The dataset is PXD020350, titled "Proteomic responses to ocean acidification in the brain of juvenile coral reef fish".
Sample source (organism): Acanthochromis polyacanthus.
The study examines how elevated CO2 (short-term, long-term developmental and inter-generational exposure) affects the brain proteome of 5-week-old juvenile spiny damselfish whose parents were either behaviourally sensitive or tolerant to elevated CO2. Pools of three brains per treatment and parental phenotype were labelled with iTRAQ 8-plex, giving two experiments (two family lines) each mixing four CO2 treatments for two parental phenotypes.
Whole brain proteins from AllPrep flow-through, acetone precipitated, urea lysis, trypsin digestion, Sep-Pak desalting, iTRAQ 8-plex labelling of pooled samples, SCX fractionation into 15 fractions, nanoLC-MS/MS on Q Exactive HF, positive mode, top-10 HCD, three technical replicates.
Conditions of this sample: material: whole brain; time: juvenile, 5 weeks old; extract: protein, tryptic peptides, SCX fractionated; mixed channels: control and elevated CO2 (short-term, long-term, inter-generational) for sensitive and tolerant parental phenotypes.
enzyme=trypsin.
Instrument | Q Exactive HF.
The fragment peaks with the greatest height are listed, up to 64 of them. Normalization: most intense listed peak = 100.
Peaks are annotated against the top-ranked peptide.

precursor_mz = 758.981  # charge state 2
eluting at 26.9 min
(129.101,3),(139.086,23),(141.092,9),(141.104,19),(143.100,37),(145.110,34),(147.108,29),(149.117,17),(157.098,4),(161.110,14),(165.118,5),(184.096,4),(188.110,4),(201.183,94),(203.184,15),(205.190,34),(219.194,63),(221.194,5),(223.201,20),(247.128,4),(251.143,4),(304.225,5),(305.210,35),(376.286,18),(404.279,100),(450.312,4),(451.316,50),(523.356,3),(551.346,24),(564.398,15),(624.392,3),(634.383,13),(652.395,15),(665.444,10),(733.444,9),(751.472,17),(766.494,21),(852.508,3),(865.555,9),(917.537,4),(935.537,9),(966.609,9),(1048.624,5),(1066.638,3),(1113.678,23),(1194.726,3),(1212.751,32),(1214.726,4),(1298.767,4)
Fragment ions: b1 at 404.279, y1 at 451.316, cleaved tag at 305.210, b2 at 551.346, y7 at 1113.678, y4 at 766.494, a1 at 376.286, y2 at 564.398, b3 at 652.395, b3-H2O at 634.383, y3 at 665.444, b4-H2O at 733.444, b6-H2O at 935.537, y5 at 865.555, y6 at 966.609, b7-H2O at 1048.624, b7 at 1066.638, b5 at 852.508, a2 at 523.356
Peptide candidates: {"(+304.21)-VFTVTTIK(+304.21)": 0.99}
Chemical formula: C57[13C]14H121N15[15N]2O18
Calculated monoisotopic mass: 1515.9486 Da
Bond coverage: 7 of 7
Precursor neutral mass: 1515.947 Da
Residues the ladder does not order: none